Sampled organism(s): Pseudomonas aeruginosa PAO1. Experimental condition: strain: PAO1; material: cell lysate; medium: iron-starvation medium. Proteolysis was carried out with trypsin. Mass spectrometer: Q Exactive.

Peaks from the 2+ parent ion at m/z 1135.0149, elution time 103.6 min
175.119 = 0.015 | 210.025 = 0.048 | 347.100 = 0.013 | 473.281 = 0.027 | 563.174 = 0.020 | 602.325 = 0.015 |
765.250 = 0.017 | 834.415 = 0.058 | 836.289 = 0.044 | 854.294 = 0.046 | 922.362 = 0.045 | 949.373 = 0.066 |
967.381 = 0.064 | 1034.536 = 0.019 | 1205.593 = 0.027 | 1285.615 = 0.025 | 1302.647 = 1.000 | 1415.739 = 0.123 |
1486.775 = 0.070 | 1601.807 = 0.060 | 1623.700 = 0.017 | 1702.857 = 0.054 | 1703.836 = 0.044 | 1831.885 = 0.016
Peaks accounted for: y(1) 175.119, internal GC[Carbamidomethyl]E 347.100, y(4) 473.281, y(5) 602.325, b(7)-18 765.250, y(7) 834.415, b(8)-18 836.289, b(8) 854.294, b(9)-18 949.373, b(9) 967.381, y(9) 1034.536, y(11) 1205.593, y(12)-17 1285.615, y(12) 1302.647, y(13) 1415.739, y(14) 1486.775, y(15) 1601.807, y(16) 1702.857, y(17) 1831.885
Top candidate: GYGC[Carbamidomethyl]ETDALPGNTVTMENALR
Estimated confidence: confident, 99%
Alternative assignments: none in contention
Modified residues: carbamidomethylation on C4
Molecular formula: C93H149N27O35S2
Calculated monoisotopic mass: 2268.0151 Da
Error: +0.1 ppm
Matched intensity: 91%
Neutral mass: 2268.015 Da